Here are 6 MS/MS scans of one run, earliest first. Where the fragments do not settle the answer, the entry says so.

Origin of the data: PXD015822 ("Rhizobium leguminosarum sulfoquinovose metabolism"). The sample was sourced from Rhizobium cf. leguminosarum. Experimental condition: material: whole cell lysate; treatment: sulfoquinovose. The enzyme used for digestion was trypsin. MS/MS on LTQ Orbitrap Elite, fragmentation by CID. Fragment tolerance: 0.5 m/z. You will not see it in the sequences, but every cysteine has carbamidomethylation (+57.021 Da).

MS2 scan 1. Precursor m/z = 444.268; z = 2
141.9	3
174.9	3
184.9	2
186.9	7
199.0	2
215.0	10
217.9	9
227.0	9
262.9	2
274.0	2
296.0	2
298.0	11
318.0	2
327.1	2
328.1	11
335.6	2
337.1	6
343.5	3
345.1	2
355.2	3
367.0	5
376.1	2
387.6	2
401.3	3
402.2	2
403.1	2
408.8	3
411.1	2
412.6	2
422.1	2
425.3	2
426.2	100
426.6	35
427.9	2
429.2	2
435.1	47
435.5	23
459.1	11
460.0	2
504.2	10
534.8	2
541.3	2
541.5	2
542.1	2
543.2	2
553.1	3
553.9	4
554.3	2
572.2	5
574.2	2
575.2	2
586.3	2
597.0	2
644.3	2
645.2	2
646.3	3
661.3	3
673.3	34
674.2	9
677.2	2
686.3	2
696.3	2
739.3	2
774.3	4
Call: LTTLNAVR
Confidence in the match: very high, 98%
Assigned peaks: y1 (174.9), y2 (274.0), y3 (345.1), y4 (459.1), y5 (572.2), y6 (673.3), y6^2 (337.1), y7 (774.3), y7^2 (387.6), b2 (215.0), b4 (429.2), b3-H2O (298.0), a2 (186.9), y3-NH3 or y6-H2O^2 (328.1), precursor-H2O^2 (435.1), y4 M+1 (460.0), y6 M+1 (674.2)

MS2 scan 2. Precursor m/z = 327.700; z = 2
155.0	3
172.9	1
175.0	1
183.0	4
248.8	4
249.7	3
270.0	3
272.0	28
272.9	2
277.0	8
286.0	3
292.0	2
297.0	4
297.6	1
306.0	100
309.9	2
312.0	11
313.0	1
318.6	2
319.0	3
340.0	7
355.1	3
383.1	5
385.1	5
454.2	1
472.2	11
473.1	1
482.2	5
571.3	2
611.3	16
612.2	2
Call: unidentified

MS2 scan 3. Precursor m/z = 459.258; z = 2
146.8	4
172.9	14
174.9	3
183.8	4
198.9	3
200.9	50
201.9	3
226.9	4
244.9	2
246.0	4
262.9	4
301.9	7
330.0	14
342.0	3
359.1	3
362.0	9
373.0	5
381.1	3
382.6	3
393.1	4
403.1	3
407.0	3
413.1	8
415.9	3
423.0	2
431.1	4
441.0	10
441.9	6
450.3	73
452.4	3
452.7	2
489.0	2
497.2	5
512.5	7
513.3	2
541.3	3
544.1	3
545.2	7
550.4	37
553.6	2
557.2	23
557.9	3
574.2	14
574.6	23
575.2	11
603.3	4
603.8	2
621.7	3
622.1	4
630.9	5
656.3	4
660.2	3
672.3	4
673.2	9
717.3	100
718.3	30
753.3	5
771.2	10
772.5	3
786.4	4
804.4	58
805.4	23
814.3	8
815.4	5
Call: LSGDWLVK
Confidence in the match: high, 95%
Assigned peaks: y2 (246.0), y4 (545.2), y5 (660.2), y6 (717.3), y7 (804.4), b2 (200.9), b4 (373.0), b6 (672.3), b7 (771.2), y7-H2O (786.4), b7-H2O (753.3), a2 (172.9), precursor-H2O^2 (450.3), y6 M+1 (718.3), y7 M+1 (805.4)

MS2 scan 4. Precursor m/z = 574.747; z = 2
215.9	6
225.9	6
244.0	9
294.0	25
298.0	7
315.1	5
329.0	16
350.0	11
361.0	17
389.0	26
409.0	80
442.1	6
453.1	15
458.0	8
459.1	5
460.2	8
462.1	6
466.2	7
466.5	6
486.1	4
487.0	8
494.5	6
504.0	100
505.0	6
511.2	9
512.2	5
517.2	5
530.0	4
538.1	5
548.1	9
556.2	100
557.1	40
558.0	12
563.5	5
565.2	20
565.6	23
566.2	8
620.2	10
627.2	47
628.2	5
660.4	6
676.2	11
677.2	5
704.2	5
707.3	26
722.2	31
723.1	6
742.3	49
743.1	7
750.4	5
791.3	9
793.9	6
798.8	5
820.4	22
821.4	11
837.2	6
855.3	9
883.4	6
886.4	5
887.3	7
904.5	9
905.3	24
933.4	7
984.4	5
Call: ENYDAFDFK
Confidence in the match: very high, 98%
Assigned peaks: y2 (294.0), y3 (409.0), y4 (556.2), y5 (627.2), y6 (742.3), y7 (905.3), y7^2 (453.1), b2 (244.0), b7 (855.3), y4-H2O (538.1), y7-H2O (887.3), b2-H2O (225.9), b3-H2O (389.0), b4-H2O (504.0), b6-H2O (722.2), b7-H2O (837.2), b8-H2O (984.4), precursor-H2O^2 (565.6), b4-H2O M+1 (505.0), y4 M+1 (557.1), y5 M+1 (628.2), y6 M+1 (743.1)

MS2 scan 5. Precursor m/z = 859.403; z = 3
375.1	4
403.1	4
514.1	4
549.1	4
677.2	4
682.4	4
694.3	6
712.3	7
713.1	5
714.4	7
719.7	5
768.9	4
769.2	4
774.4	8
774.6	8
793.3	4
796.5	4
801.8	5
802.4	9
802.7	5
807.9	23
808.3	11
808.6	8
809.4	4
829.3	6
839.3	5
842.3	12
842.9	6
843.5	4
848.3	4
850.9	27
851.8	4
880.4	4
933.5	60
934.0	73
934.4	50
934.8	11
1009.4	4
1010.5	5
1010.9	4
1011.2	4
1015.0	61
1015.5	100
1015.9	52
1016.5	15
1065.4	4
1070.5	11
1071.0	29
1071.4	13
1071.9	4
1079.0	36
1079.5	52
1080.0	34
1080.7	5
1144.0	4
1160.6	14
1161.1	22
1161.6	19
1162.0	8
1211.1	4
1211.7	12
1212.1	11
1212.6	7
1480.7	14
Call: unknown

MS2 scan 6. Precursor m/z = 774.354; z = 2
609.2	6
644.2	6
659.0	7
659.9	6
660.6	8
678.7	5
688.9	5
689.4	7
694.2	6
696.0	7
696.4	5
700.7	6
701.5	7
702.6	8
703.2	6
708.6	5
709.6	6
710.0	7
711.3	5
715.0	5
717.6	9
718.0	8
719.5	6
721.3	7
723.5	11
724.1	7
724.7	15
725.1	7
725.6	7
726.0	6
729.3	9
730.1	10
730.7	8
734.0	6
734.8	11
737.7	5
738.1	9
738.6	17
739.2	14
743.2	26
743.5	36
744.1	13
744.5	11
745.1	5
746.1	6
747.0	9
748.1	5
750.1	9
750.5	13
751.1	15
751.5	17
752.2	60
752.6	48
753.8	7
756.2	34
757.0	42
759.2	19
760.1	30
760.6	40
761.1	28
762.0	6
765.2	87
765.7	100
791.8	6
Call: not identified